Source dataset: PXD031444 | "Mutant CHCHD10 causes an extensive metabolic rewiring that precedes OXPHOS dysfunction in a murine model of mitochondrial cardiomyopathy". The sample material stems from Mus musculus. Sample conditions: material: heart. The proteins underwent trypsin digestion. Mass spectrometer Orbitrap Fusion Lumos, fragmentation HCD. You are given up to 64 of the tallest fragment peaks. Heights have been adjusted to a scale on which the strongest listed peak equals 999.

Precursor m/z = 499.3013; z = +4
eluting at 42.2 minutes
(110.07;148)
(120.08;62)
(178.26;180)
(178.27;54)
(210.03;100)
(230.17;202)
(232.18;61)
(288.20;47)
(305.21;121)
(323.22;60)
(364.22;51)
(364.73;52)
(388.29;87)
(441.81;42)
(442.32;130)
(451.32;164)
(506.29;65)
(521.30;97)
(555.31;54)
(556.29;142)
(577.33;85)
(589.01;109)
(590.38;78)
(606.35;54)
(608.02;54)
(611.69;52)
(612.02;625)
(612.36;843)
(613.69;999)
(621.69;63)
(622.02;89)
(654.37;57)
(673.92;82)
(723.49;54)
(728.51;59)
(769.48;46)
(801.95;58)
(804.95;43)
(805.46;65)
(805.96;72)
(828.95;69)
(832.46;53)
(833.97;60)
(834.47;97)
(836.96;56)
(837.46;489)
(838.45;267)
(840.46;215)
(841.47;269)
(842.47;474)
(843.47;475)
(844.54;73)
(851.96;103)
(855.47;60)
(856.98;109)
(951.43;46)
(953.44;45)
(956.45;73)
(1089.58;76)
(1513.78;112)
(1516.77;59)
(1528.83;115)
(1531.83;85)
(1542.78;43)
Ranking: {"[+304.2071]-SNAAAAALDK[+304.2071]K[+304.2071] with a sodium ion in place of a proton (+21.982 Da); the site is not settled": "tentative, 40%"}
Assignments:
(110.07;148) <n/a>
(120.08;62) <n/a>
(178.26;180) <n/a>
(178.27;54) <n/a>
(210.03;100) <n/a>
(230.17;202) <n/a>
(232.18;61) <n/a>
(288.20;47) <n/a>
(305.21;121) <whole tag>
(323.22;60) <n/a>
(364.22;51) <n/a>
(364.73;52) <n/a>
(388.29;87) <n/a>
(441.81;42) <n/a>
(442.32;130) <y2++>
(451.32;164) <y1>
(506.29;65) <b2>
(521.30;97) <n/a>
(555.31;54) <n/a>
(556.29;142) <n/a>
(577.33;85) <b3>
(589.01;109) <n/a>
(590.38;78) <n/a>
(606.35;54) <n/a>
(608.02;54) <n/a>
(611.69;52) <n/a>
(612.02;625) <n/a>
(612.36;843) <n/a>
(613.69;999) <n/a>
(621.69;63) <n/a>
(622.02;89) <n/a>
(654.37;57) <n/a>
(673.92;82) <y7++>
(723.49;54) <n/a>
(728.51;59) <n/a>
(769.48;46) <n/a>
(801.95;58) <n/a>
(804.95;43) <n/a>
(805.46;65) <n/a>
(805.96;72) <n/a>
(828.95;69) <n/a>
(832.46;53) <n/a>
(833.97;60) <n/a>
(834.47;97) <n/a>
(836.96;56) <n/a>
(837.46;489) <n/a>
(838.45;267) <n/a>
(840.46;215) <n/a>
(841.47;269) <n/a>
(842.47;474) <n/a>
(843.47;475) <b7-H2O>
(844.54;73) <n/a>
(851.96;103) <n/a>
(855.47;60) <n/a>
(856.98;109) <n/a>
(951.43;46) <n/a>
(953.44;45) <n/a>
(956.45;73) <n/a>
(1089.58;76) <n/a>
(1513.78;112) <n/a>
(1516.77;59) <n/a>
(1528.83;115) <n/a>
(1531.83;85) <n/a>
(1542.78;43) <n/a>